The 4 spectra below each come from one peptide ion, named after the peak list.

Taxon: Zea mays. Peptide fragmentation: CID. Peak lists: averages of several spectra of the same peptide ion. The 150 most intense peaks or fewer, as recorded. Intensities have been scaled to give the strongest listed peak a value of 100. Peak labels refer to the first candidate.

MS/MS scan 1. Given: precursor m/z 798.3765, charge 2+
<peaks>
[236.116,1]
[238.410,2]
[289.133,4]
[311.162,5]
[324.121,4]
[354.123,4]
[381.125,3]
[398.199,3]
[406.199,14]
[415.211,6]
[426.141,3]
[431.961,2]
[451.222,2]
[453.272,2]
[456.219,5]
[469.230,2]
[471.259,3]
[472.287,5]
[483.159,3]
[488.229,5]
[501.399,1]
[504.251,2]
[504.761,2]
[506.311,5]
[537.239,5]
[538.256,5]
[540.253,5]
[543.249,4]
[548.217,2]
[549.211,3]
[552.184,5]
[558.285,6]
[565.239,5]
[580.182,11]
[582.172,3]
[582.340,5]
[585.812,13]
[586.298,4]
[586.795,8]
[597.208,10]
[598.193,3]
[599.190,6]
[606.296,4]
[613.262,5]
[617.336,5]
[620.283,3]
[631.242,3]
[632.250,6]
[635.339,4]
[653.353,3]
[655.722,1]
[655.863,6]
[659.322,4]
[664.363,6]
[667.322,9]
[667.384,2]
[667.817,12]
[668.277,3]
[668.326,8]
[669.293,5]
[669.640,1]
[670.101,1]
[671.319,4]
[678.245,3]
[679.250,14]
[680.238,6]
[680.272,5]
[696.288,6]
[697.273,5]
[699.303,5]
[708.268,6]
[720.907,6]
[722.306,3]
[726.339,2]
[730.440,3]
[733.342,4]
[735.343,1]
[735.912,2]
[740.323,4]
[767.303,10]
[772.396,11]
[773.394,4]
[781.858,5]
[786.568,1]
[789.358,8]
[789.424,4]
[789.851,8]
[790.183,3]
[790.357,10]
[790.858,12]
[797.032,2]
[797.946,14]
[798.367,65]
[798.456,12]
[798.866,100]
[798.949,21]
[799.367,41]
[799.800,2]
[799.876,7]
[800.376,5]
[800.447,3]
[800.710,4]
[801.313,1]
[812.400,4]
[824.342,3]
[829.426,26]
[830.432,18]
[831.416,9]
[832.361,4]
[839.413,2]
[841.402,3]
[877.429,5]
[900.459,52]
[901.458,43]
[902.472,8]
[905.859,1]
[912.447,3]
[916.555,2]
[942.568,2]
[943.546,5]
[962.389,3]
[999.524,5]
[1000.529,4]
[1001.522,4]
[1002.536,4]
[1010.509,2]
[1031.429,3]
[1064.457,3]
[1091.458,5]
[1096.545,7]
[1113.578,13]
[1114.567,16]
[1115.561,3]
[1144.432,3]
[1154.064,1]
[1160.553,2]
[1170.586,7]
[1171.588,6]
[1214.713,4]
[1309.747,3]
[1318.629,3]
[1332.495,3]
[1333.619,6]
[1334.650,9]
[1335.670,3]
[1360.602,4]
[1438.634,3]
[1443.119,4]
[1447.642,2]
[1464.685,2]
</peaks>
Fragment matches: 506.311 is y(4)+ | 635.339 is y(5)+ +E | 772.396 is y(6)+ +H | 829.426 is y(7)+ +G | 415.211 is y(7)++ | 900.459 is y(8)+ +A | 999.524 is y(9)+ +V | 1113.578 is y(10)+ +N | 1170.586 is y(11)+ +G | 585.812 is y(11)++ | 1333.619 is y(12)+ +Y | 667.322 is y(12)++ | 1464.685 is y(13)+ +M | 426.141 is b(3)+ +MMY | 483.159 is b(4)+ +G | 597.208 is b(5)+ +N | 696.288 is b(6)+ +V | 767.303 is b(7)+ +A | 824.342 is b(8)+ +G | 617.336 is y(5)-H2O+ | 812.400 is y(7)-NH3+ | 406.199 is y(7)-H2O++ | 1096.545 is y(10)-NH3+ | 1447.642 is y(13)-NH3+ | 580.182 is b(5)-NH3+ | 678.245 is b(6)-H2O+ | 679.250 is b(6)-NH3+ | 1144.432 is b(11)-NH3+ | 668.277 is a(6)+ | 789.358 is precursor-H2O++ | 789.851 is precursor-NH3++ | 798.367 is precursor++ | 324.121 is int(GHE) | 667.817 is y(12)++ 13C | 668.326 is y(12)++ 13C2 | 773.394 is y(6)+ 13C | 790.357 is precursor-NH3++ 13C | 790.858 is precursor-NH3++ 13C2 | 798.866 is precursor++ 13C | 799.367 is precursor++ 13C2 | 799.876 is precursor++ 13C3 | 830.432 is y(7)+ 13C | 901.458 is y(8)+ 13C | 902.472 is y(8)+ 13C2 | 1000.529 is y(9)+ 13C | 1001.522 is y(9)+ 13C2 | 1002.536 is y(9)+ 13C3 | 1114.567 is y(10)+ 13C | 1115.561 is y(10)+ 13C2 | 1171.588 is y(11)+ 13C
Likeliest peptide: MMYGNVAGHEAFLR [99%]
Molecular formula: C70H106N20O19S2

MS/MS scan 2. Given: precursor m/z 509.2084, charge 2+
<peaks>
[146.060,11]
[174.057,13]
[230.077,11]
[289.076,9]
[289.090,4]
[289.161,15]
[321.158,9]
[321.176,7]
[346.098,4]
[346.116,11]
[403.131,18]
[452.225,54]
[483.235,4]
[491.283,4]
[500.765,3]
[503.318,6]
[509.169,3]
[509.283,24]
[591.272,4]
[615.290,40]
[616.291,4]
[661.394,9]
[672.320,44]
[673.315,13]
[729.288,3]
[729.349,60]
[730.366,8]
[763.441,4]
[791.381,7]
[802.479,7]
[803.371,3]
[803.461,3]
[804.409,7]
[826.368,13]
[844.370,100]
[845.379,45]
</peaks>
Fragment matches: 289.161 is y(3)+ +GGR | 452.225 is y(4)+ +Y | 615.290 is y(5)+ +Y | 672.320 is y(6)+ +G | 729.349 is y(7)+ +G | 844.370 is y(8)+ +D | 174.057 is b(1)+ +(+42.01)-M | 289.090 is b(2)+ +D | 346.098 is b(3)+ +G | 403.131 is b(4)+ +G | 826.368 is y(8)-H2O+ | 146.060 is a(1)+ | 230.077 is int(DGG) | 616.291 is y(5)+ 13C | 673.315 is y(6)+ 13C | 845.379 is y(8)+ 13C
Likeliest peptide: (+42.01)-MDGGYYGGR [99%]
Molecular formula: C43H60N12O15S

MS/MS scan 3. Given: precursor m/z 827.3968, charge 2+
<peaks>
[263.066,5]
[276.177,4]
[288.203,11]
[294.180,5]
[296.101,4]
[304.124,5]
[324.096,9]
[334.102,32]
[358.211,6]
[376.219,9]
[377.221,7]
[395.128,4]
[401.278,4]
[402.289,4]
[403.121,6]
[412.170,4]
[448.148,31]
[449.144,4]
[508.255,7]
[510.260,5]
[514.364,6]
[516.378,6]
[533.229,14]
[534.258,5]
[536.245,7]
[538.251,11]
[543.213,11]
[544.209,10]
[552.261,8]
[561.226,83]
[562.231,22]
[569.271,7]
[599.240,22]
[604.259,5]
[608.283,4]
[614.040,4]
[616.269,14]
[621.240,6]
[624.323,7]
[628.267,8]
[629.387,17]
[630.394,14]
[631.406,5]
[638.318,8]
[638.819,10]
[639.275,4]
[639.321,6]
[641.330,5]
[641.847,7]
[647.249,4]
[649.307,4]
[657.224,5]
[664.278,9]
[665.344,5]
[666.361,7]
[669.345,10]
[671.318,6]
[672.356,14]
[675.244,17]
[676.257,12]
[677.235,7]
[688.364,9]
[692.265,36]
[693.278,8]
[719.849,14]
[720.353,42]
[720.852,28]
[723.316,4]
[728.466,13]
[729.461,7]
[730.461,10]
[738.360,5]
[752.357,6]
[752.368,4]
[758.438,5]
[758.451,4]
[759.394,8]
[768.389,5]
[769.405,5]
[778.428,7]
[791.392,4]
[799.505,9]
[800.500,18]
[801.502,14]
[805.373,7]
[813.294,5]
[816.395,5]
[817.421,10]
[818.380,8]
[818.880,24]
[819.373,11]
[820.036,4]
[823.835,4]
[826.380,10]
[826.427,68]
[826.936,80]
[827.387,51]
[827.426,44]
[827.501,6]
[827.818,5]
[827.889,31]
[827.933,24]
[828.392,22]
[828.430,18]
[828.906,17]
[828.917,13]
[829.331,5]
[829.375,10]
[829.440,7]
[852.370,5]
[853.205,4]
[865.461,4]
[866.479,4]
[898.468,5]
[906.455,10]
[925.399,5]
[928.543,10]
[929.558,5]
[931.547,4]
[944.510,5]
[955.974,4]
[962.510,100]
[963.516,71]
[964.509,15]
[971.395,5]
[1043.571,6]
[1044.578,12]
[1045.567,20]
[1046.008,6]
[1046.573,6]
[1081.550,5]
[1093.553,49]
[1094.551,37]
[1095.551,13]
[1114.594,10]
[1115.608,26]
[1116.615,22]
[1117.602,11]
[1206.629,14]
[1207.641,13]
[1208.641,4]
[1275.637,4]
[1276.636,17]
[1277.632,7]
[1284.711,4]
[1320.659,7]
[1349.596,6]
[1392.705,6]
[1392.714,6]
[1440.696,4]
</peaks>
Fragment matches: 294.180 is y(2)+ +FK | 552.261 is y(4)+ +EE | 665.344 is y(5)+ +L | 778.428 is y(6)+ +L | 865.461 is y(7)+ +S | 962.510 is y(8)+ +P | 1093.553 is y(9)+ +M | 1206.629 is y(10)+ +L | 1320.659 is y(11)+ +N | 263.066 is b(2)+ +M(+15.99)D | 334.102 is b(3)+ +A | 448.148 is b(4)+ +N | 561.226 is b(5)+ +L | 692.265 is b(6)+ +M | 534.258 is y(4)-H2O+ | 944.510 is y(8)-H2O+ | 543.213 is b(5)-H2O+ | 544.209 is b(5)-NH3+ | 628.267 is b(6)-CH4SO+ | 675.244 is b(6)-NH3+ | 533.229 is a(5)+ | 664.278 is a(6)+ | 818.380 is precursor-H2O++ | 818.880 is precursor-NH3++ | 827.387 is precursor++ | 669.345 is int(PSLLEE) | 449.144 is b(4)+ 13C | 562.231 is b(5)+ 13C | 676.257 is b(6)-NH3+ 13C | 693.278 is b(6)+ 13C | 819.373 is precursor-NH3++ 13C | 866.479 is y(7)+ 13C | 963.516 is y(8)+ 13C | 964.509 is y(8)+ 13C2 | 1094.551 is y(9)+ 13C | 1095.551 is y(9)+ 13C2 | 1207.641 is y(10)+ 13C | 1208.641 is y(10)+ 13C2
Likeliest peptide: M(+15.99)DANLMPSLLEEFK [99%]
Molecular formula: C72H116N16O24S2

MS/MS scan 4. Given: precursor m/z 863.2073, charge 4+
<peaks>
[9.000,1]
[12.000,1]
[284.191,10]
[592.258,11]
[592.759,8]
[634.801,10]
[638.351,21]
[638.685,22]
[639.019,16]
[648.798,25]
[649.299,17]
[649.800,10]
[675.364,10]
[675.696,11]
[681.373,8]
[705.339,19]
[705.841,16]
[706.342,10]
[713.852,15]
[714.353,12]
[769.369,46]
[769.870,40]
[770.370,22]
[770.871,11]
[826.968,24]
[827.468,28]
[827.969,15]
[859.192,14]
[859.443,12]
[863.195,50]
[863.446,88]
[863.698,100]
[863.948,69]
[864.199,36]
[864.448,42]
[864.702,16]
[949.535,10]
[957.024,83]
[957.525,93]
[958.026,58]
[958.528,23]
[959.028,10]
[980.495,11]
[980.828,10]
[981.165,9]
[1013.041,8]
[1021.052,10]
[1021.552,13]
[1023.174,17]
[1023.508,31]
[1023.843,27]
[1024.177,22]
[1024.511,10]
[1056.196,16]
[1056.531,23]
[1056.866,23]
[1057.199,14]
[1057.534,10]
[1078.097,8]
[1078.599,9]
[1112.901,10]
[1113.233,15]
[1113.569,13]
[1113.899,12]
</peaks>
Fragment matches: 949.535 is y(9)+ | 826.968 is y(15)++ | 957.024 is y(17)++ +PY | 638.351 is y(17)+++ | 1021.052 is y(18)++ +Q | 1023.174 is y(26)+++ | 1056.196 is y(27)+++ +V | 1112.901 is y(29)+++ +GL | 284.191 is b(3)+ +LGL | 592.258 is b(10)++ | 648.798 is b(11)++ +L | 705.339 is b(12)++ +L | 769.369 is b(13)++ +Q | 863.195 is precursor++++ | 592.759 is b(10)++ 13C | 638.685 is y(17)+++ 13C | 639.019 is y(17)+++ 13C2 | 649.299 is b(11)++ 13C | 649.800 is b(11)++ 13C2 | 705.841 is b(12)++ 13C | 706.342 is b(12)++ 13C2 | 769.870 is b(13)++ 13C | 770.370 is b(13)++ 13C2 | 770.871 is b(13)++ 13C3 | 827.468 is y(15)++ 13C | 827.969 is y(15)++ 13C2 | 863.446 is precursor++++ 13C | 863.698 is precursor++++ 13C2 | 863.948 is precursor++++ 13C3 | 957.525 is y(17)++ 13C | 958.026 is y(17)++ 13C2 | 958.528 is y(17)++ 13C3 | 1021.552 is y(18)++ 13C | 1023.508 is y(26)+++ 13C | 1023.843 is y(26)+++ 13C2 | 1024.177 is y(26)+++ 13C3 | 1056.531 is y(27)+++ 13C | 1056.866 is y(27)+++ 13C2 | 1057.199 is y(27)+++ 13C3 | 1113.233 is y(29)+++ 13C | 1113.569 is y(29)+++ 13C2 | 1113.899 is y(29)+++ 13C3
Likeliest peptide: LGLVEC(+57.02)MNHELLQPYPVLHEKPGDLVAHIK [90%]
Molecular formula: C156H249N41O43S2